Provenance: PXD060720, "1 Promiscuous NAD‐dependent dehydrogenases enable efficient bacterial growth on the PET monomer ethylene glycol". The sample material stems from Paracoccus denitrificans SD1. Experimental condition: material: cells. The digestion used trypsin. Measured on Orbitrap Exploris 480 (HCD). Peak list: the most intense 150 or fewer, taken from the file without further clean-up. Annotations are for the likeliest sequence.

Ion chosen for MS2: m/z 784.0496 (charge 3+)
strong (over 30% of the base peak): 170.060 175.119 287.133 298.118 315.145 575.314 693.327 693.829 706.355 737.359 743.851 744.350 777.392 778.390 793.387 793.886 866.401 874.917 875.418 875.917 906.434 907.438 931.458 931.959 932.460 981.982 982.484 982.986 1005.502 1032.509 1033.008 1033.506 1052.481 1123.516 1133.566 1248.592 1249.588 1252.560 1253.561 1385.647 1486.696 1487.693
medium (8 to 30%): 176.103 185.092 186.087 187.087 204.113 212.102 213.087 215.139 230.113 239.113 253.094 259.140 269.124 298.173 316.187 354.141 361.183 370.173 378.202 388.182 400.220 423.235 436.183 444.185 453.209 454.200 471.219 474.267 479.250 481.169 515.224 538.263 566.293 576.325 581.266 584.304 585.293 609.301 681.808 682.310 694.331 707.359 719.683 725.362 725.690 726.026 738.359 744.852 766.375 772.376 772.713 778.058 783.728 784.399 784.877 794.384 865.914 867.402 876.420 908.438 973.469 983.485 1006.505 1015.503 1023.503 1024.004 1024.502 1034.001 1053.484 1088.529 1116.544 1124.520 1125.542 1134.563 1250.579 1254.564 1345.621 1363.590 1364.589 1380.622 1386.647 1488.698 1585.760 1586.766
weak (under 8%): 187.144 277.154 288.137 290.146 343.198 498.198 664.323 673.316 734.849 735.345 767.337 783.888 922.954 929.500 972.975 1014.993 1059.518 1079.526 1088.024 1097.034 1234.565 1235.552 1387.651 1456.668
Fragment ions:
mz,ion
175.119,y1+ +R
290.146,y2+ +D
361.183,y3+ +A
474.267,y4+ +L
575.314,y5+ +T
706.355,y6+ +M
777.392,y7+ +A
906.434,y8+ +E
1005.502,y9+ +V
1133.566,y10+ +Q
1248.592,y11+ +D
1385.647,y12+ +H
693.327,y12++
1486.696,y13+ +T
743.851,y13++
1585.760,y14+ +V
793.387,y14++
874.917,y15++ +Y
931.458,y16++ +L
981.982,y17++ +T
1032.509,y18++ +T
287.133,b3+ +TGQ
388.182,b4+ +T
673.316,b12++
1116.544,y10-NH3+
734.849,y13-H2O++
735.345,y13-NH3++
865.914,y15-H2O++
866.401,y15-NH3++
922.954,y16-NH3++
972.975,y17-H2O++
973.469,y17-NH3++
1023.503,y18-H2O++
1088.024,y19-NH3++
269.124,b3-H2O+
370.173,b4-H2O+
471.219,b5-H2O+
584.304,b6-H2O+
585.293,b6-NH3+
664.323,b12-H2O++
259.140,a3+
186.087,internal GQ
187.144,internal TL-CO
212.102,internal QT-H2O
215.139,internal TL
230.113,internal QT
239.113,internal TH
253.094,internal HD
277.154,internal LY
316.187,internal TTL
354.141,internal THD
378.202,internal TLY
453.209,internal VTHD
479.250,internal TTLY
288.137,b3+ M+1
693.829,y12++ M+1
694.331,y12++ M+2
707.359,y6+ M+1
744.350,y13++ M+1
744.852,y13++ M+2
778.390,y7+ M+1
793.886,y14++ M+1
794.384,y14++ M+2
875.418,y15++ M+1
875.917,y15++ M+2
876.420,y15++ M+3
907.438,y8+ M+1
908.438,y8+ M+2
931.959,y16++ M+1
932.460,y16++ M+2
982.484,y17++ M+1
982.986,y17++ M+2
983.485,y17++ M+3
1006.505,y9+ M+1
1024.004,y18-H2O++ M+1
1024.502,y18-H2O++ M+2
1033.008,y18++ M+1
1033.506,y18++ M+2
1034.001,y18++ M+3
1088.529,y19-NH3++ M+1
1134.563,y10+ M+1
1249.588,y11+ M+1
1386.647,y12+ M+1
1387.651,y12+ M+2
1487.693,y13+ M+1
1488.698,y13+ M+2
1586.766,y14+ M+1
Call: TGQTTLYVTHDQVEAMTLADR
How sure: almost certain, 98%
Mods: none
Formula: C99H160N28O36S
Monoisotopic mass: 2349.1271 Da
Mass error: -0.0 ppm
Intensity explained: 70%
Source protein: sn-glycerol-3-phosphate import ATP-binding protein UgpC (ugpC, A1B9Q7)
Protein positions: 183-203
Protein's organism: Paracoccus denitrificans
Looks chimeric with: WQEAWEQADTFR, 2+, precursor 783.85. Ions: b2+ 315.145, y3+ 423.235, b3+ 444.185, b4+ 515.224, y4+ 538.263, y5+ 609.301, y6+ 737.359, y8+ 1052.481, y9+ 1123.516, y10+ 1252.560, y11+ 1380.622